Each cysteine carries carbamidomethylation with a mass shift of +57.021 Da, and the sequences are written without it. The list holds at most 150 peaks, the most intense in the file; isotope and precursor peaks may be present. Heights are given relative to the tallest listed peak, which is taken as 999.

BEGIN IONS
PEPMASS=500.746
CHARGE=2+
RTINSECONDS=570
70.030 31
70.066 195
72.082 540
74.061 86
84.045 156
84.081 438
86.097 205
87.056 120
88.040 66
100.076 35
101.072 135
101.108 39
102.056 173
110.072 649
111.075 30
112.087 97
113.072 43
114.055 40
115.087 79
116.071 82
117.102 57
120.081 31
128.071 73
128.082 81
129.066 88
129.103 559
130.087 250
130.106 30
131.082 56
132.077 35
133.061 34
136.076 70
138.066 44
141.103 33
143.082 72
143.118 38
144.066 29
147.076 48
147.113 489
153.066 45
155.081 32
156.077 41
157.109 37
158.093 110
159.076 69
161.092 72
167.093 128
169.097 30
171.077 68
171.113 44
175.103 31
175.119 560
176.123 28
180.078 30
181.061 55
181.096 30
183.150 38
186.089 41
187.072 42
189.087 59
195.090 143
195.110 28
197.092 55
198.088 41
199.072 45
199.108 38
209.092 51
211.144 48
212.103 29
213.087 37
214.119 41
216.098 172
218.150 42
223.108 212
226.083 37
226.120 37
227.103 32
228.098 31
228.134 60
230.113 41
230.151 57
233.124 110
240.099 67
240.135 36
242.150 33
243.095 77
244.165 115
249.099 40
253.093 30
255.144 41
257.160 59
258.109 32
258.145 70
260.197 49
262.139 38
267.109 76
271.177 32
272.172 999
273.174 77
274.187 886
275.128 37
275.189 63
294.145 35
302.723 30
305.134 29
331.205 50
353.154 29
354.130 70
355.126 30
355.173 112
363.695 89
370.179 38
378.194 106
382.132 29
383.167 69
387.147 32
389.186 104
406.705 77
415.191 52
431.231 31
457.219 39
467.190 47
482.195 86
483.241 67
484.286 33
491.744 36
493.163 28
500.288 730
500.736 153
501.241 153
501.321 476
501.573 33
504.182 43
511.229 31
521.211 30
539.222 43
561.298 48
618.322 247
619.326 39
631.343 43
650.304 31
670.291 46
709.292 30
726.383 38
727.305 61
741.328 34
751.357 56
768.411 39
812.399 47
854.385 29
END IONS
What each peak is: 72.082 immonium V; 74.061 immonium T; 88.040 immonium D; 110.072 immonium H; 111.075 immonium H M+1; 112.087 immonium R-NH3; 157.109 y1-H2O; 158.093 y1-NH3; 161.092 a2; 171.077 b2-H2O; 175.119 y1; 176.123 y1 M+1; 189.087 b2; 212.103 int. GAT-H2O; 228.098 b3-H2O; 230.113 int. GAT; 257.160 y2-NH3; 274.187 y2; 275.189 y2 M+1; 353.154 int. TGHG; 355.173 a4; 378.194 y7^2; 383.167 b4; 406.705 y8^2; 491.744 p-H2O^2; 511.229 b6; 561.298 y5; 618.322 y6; 619.326 y6 M+1; 709.292 b8-H2O; 727.305 b8; 812.399 y8
Peptide matches:
1. STGHGATDVR, very strong, 99%
Formula: C39H65N15O16 | Explained intensity: 30% | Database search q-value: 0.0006 | From protein: Sodium-dependent acetylcholine transporter (snf-6, O76689) | Position in protein: 687-696 | Residues the ladder does not order: S1-T2, T7-D8

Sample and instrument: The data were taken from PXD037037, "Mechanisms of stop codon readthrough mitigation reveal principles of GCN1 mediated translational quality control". The study covers Caenorhabditis elegans and Homo sapiens. The protein sample was treated with trypsin for digestion. Data were collected with HCD fragmentation on Q Exactive HF.